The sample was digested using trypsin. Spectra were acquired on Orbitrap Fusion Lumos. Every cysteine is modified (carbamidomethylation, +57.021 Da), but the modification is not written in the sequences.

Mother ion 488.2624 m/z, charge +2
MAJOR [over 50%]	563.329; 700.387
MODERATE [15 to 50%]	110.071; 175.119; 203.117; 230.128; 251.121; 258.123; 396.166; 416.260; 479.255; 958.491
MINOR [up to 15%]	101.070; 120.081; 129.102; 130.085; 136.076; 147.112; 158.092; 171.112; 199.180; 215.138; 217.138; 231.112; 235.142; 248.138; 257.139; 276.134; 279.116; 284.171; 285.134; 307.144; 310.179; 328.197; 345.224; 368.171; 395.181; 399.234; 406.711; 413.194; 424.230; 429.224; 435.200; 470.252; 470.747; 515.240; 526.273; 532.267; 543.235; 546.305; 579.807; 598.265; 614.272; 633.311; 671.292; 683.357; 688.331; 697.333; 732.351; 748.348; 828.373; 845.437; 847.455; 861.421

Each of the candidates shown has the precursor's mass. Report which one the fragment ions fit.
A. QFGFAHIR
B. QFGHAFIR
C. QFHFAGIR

C, QFHFAGIR.

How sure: 99%
Peak identities: 700.387 is y6 | 563.329 is y5 | 416.260 is y4 | 110.071 is imm(H) | 479.255 is precursor-H2O++ | 396.166 is b3-NH3 | 258.123 is b2-H2O | 175.119 is y1 | 120.081 is imm(F) | 285.134 is internal FH | 345.224 is y3 | 248.138 is a2 | 307.144 is b5-H2O++ | 257.139 is internal FH-CO | 395.181 is b3-H2O | 413.194 is b3 | 543.235 is b4-NH3 | 683.357 is y6-NH3 | 546.305 is y5-NH3 | 158.092 is y1-NH3 | 671.292 is b6-NH3 | 424.230 is y7++ | 847.455 is y7 | 276.134 is b2 | 101.070 is a1 | 171.112 is internal GI | 328.197 is y3-NH3 | 399.234 is y4-NH3 | 614.272 is b5-NH3